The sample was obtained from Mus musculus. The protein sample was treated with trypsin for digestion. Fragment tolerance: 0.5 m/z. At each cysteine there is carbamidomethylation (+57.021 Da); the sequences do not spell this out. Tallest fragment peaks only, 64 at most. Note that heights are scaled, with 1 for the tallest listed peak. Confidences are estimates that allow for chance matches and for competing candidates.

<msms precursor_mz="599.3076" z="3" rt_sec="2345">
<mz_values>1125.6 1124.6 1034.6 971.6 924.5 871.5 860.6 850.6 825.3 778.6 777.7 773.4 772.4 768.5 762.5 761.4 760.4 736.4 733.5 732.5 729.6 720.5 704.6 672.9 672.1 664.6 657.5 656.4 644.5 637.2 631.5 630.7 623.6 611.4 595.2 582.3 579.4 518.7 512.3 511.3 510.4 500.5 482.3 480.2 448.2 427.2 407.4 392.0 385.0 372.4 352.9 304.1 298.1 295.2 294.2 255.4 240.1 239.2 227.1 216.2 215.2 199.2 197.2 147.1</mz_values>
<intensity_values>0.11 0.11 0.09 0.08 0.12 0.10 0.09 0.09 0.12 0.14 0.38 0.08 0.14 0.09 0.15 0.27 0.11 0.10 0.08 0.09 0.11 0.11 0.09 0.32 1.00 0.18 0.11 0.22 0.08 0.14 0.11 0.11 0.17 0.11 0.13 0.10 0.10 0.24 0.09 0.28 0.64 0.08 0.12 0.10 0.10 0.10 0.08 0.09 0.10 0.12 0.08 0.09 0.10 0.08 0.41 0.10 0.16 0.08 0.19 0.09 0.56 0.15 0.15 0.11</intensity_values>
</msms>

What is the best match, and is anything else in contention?
ELPEAEKKVYEADFK (95%)

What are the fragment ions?
y1: 147.1
y2: 294.2
y4: 480.2
y6: 772.4
y7: 871.5
y8^2: 500.5
y11^2: 664.6
y13^2: 777.7
a2: 215.2
y6 13C: 773.4